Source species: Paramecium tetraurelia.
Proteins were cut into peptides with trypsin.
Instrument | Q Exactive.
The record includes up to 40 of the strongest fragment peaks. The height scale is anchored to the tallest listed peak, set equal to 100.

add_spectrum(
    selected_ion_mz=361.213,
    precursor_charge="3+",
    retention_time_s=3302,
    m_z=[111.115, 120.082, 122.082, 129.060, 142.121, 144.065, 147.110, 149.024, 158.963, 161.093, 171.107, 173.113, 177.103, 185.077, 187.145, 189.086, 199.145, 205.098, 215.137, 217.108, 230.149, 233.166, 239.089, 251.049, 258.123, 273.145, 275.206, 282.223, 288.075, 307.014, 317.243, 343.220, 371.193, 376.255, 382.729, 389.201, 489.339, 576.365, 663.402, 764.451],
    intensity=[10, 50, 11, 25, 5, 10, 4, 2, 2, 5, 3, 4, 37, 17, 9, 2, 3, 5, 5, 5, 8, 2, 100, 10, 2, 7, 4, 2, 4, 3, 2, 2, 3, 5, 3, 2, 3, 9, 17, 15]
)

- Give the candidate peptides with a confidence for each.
  GFITSSLTKK (prob. 99%)

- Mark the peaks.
  120.082 imm F | 177.103 a2 | 663.402 y6 | 764.451 y7 | 576.365 y5 | 376.255 y3 | 205.098 b2 | 275.206 y2 | 147.110 y1 | 382.729 y7^2 | 489.339 y4 | 389.201 ITSS internal